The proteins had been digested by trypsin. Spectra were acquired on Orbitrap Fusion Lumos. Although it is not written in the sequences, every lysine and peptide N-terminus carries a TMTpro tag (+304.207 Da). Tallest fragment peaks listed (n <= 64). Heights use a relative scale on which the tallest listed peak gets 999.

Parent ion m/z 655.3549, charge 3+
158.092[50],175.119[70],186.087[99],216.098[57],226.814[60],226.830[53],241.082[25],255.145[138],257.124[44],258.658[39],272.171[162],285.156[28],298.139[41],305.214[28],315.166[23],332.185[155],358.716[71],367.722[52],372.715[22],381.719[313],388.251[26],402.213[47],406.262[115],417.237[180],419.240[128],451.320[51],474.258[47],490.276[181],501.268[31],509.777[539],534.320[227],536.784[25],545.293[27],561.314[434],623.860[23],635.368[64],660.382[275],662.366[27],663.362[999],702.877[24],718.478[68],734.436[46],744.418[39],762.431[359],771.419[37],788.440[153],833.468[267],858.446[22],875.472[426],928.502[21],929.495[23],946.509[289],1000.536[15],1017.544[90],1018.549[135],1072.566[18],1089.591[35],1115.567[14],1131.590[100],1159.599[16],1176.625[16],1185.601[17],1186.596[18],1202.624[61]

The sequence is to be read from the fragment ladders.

Converting the precursor at m/z 655.3549 (3+) to neutral mass gives 1963.043 Da.

y-ion ladder, read starting at the C-terminus, from H2O plus a proton (19.018):
y1 175.119: +156.101 = R
y2 272.171: +97.052 = P
y3 419.240: +147.069 = F
y4 490.276: +71.036 = A
y5 561.314: +71.038 = A
y6 660.382: +99.068 = V
y7 788.440: +128.058 = Q
y8 875.472: +87.032 = S
y9 946.509: +71.037 = A
y10 1017.544: +71.035 = A
y11 1131.590: +114.046 = N
y12 1202.624: +71.034 = A
Remainder from the last y ion to MH+: 761.43 = an unresolved gap

b ions, from the N-terminus, starting at a proton (1.007):
b1 406.262: +405.255 = T with the terminal +304.21
b2 534.320: +128.058 = Q
b3 663.362: +129.042 = E
b4 762.431: +99.069 = V
b5 833.468: +71.037 = A
b7 1018.549: +185.081 = tentatively A + N, or G + Q, order unknown
b8 1089.591: +71.042 = A
b9 1176.625: +87.034 = S

TQEVANAASQVAAFPR matches; calculated mass 1963.045 Da.

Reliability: 0.99
Labelled peaks: 158.092 y1-NH3, 175.119 y1, 186.087 AN internal, 216.098 SQ internal, 255.145 y2-NH3, 257.124 ANA internal, 272.171 y2, 285.156 VAN internal, 305.214 whole tag, 315.166 SQV internal, 402.213 y3-NH3, 406.262 b1, 419.240 y3, 490.276 y4, 534.320 b2, 561.314 y5, 635.368 a3, 660.382 y6, 663.362 b3, 734.436 a4, 744.418 b4-H2O, 762.431 b4, 771.419 y7-NH3, 788.440 y7, 833.468 b5, 858.446 y8-NH3, 875.472 y8, 928.502 y9-H2O, 929.495 b6-H2O, 946.509 y9, 1000.536 b7-H2O, 1017.544 y10, 1018.549 b7, 1072.566 b8-NH3, 1089.591 b8, 1131.590 y11, 1159.599 b9-NH3, 1176.625 b9, 1185.601 y12-NH3, 1186.596 y12-NH3+i, 1202.624 y12